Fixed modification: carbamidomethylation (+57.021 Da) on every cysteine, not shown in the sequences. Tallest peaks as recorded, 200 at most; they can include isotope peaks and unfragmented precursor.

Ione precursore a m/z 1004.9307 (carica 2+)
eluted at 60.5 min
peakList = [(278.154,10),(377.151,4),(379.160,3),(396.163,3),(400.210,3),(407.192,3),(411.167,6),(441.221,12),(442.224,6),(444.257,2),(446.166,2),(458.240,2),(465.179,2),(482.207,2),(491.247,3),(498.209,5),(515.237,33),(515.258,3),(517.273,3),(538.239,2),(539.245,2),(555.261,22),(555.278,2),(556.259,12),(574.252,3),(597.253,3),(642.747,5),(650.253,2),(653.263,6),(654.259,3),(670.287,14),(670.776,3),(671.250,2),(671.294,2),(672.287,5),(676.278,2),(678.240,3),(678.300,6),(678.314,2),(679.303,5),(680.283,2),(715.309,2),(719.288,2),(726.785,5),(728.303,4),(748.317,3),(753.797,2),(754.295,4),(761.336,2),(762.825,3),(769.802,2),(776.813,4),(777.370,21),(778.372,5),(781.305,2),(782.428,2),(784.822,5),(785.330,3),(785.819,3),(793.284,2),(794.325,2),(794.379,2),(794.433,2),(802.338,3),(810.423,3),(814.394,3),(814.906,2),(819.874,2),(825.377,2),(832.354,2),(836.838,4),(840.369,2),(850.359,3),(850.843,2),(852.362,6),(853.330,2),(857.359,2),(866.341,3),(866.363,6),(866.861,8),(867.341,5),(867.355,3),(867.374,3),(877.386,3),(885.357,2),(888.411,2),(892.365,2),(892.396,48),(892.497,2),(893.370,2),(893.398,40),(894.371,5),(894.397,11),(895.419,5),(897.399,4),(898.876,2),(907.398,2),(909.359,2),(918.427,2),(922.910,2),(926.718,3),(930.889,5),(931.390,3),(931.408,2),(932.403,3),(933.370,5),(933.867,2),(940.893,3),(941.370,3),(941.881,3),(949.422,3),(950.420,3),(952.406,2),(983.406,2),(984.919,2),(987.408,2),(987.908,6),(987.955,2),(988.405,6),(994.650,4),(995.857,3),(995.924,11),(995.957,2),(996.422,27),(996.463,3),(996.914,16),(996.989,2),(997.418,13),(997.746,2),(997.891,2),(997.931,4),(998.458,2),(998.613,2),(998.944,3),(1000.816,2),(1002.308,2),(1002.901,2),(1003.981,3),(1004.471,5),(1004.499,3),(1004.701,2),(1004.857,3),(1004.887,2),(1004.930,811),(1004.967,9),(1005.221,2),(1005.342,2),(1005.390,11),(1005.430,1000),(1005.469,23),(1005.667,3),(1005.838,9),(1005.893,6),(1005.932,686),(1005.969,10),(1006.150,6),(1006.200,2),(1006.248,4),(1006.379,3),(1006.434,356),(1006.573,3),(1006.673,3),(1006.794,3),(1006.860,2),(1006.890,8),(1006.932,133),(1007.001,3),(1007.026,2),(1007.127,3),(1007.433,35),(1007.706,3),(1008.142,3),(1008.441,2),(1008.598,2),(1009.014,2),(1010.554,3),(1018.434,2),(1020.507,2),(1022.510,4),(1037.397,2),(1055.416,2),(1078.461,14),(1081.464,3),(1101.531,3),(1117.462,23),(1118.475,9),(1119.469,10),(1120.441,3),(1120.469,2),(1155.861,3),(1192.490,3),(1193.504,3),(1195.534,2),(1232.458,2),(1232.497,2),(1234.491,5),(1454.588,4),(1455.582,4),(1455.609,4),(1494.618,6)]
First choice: GRWDYVDGENFDNYMK
Estimated confidence: near certain
Explained intensity: 31%
Backbone bonds with an ion: 11 of 15
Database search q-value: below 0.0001
Source protein: Lipocalin/cytosolic fatty-acid binding domain-containing protein (EDS130_LOCUS25946, A0A815DBU8)
Location: 9-24
Order taken from the database: G1-W3, N10-F11, M15-K16
Fragment annotation: 278.154 = y2; 400.210 = b3; 441.221 = y3; 442.224 = y3 M+1; 465.179 = internal WDY; 498.209 = b4-NH3; 515.237 = b4; 538.239 = y4-NH3; 555.261 = y4; 556.259 = y4 M+1; 653.263 = y5-NH3; 670.287 = y5; 671.294 = y5 M+1; 678.300 = b5; 679.303 = b5 M+1; 719.288 = b12-NH3²⁺; 777.370 = b6; 778.372 = b6 M+1; 784.822 = b13²⁺; 785.330 = b13²⁺ M+1; 857.359 = b14-H2O²⁺; 866.363 = b14²⁺; 866.861 = b14²⁺ M+1; 867.355 = b14²⁺ M+2; 892.396 = b7; 893.398 = b7 M+1; 894.397 = b7 M+2; 931.408 = y7; 949.422 = b8; 950.420 = b8 M+1; 995.924 = p-H2O²⁺; 996.422 = p-NH3²⁺; 1004.930 = p²⁺; 1078.461 = b9; 1117.462 = y9; 1118.475 = y9 M+1; 1119.469 = y9 M+2; 1120.469 = y9 M+3; 1232.497 = y10; 1454.588 = b12; 1455.582 = b12 M+1; 1494.618 = y12

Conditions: The biological source of the sample is Adineta vaga. The sample: material: whole animal soluble protein extract. The sample was digested using trypsin. MS/MS acquired on timsTOF Pro.